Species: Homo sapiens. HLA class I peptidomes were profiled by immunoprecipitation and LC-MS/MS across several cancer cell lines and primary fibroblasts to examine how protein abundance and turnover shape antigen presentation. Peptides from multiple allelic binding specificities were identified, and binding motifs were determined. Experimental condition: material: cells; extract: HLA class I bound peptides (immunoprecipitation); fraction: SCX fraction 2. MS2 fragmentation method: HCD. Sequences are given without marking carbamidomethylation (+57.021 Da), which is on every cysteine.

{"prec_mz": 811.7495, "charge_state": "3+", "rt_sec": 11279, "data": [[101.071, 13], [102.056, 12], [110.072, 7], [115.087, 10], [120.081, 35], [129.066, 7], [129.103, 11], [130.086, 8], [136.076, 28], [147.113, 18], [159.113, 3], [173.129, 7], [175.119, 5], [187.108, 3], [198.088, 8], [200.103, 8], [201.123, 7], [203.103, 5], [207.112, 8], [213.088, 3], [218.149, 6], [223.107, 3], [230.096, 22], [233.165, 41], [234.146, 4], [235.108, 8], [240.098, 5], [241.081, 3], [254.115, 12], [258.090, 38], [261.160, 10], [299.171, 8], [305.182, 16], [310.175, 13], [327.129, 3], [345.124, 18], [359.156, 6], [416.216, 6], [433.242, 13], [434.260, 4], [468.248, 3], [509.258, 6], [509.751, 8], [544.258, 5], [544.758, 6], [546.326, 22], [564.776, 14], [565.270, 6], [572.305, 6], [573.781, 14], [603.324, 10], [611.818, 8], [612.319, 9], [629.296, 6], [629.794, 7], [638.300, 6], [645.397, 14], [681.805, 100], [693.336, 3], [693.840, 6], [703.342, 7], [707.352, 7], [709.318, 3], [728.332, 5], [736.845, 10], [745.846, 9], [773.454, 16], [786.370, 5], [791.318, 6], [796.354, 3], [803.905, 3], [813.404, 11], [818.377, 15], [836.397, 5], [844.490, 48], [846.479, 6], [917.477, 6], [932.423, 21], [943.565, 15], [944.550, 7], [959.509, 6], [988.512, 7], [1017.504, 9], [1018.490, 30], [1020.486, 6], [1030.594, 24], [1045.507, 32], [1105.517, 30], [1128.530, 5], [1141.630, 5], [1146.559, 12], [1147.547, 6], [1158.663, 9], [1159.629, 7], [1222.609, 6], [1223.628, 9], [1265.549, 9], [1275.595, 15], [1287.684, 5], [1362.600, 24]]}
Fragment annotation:
- 147.113: y1 +K
- 218.149: y2 +A
- 305.182: y3 +S
- 433.242: y4 +Q
- 546.326: y5 +L
- 645.397: y6 +V
- 773.454: y7 +Q
- 844.490: y8 +A
- 943.565: y9 +V
- 1030.594: y10 +S
- 1158.663: y11 +Q
- 1287.684: y12 +E
- 703.342: b6
- 818.377: b7 +D
- 932.423: b9 +GG
- 1045.507: b10 +L
- 1146.559: b11 +T
- 573.781: b11^2
- 1275.595: b12 +E
- 638.300: b12^2
- 745.846: b14^2 +QS
- 129.103: y1-18
- 130.086: y1-17
- 201.123: y2-17
- 416.216: y4-17
- 1141.630: y11-17
- 1128.530: b11-18
- 564.776: b11-18^2
- 565.270: b11-17^2
- 629.296: b12-18^2
- 629.794: b12-17^2
- 693.336: b13-18^2
- 736.845: b14-18^2
- 786.370: b15-18^2
- 299.171: internal VAQ
- 359.156: internal TEQ
- 101.071: immonium Q
- 102.056: immonium E
- 120.081: immonium F
Ranked matches:
#1 VNFRADDGGLTEQSVAQVLQSAK (99%)
PTMs: none; Elemental formula: C103H169N31O37; Calculated mass: 2432.2296 Da; Error: -1.2 ppm; Share of listed intensity explained: 43%; Bonds covered: 16 of 22; Observed mass: 2432.227 Da; Order not shown by the fragments: V1-D6